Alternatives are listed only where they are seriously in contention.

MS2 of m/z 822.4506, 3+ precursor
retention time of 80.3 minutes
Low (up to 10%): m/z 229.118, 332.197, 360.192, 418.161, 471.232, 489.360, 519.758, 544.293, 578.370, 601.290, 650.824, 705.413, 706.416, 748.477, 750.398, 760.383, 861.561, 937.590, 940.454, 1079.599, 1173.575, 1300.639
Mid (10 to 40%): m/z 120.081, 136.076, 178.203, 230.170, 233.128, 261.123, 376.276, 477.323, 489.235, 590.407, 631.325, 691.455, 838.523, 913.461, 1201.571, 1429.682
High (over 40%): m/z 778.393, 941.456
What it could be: {"[TMT6plex]-GQESFYPYVEVVFTITK[TMT6plex]": "99%"}
Monoisotopic mass: 2464.3296 Da; Share of listed intensity explained: 83%; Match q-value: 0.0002; Protein's organism: Mus musculus
Fragment ions: 376.276 is y1 | 477.323 is y2 | 590.407 is y3 | 691.455 is y4 | 838.523 is y5 | 937.590 is y6 | 544.293 is b3 | 631.325 is b4 | 778.393 is b5 | 941.456 is b6 | 1201.571 is b8 | 1300.639 is b9 | 1429.682 is b10 | 705.413 is y10-H2O++ | 760.383 is b5-H2O | 750.398 is a5 | 913.461 is a6 | 1173.575 is a8 | 229.118 is int VE | 233.128 is int YP-CO | 261.123 is int YP | 360.192 is int PYV | 489.235 is int PYVE | 120.081 is F immonium | 136.076 is Y immonium | 230.170 is cleaved tag

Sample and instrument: The sample originates from Mus musculus. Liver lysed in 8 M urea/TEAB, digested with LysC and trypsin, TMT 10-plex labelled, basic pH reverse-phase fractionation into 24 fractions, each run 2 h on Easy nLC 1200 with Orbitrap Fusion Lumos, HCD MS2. Experimental condition: run type: fraction series; material: liver; genotype: Hlcs floxed; time: 24 h fasted; tmt mix: eGFP-injected control and iCre-injected Hlcs liver knockout; fraction: 11. Protease used: trypsin. Fragment spectra were generated by HCD and measured on Orbitrap Fusion Lumos.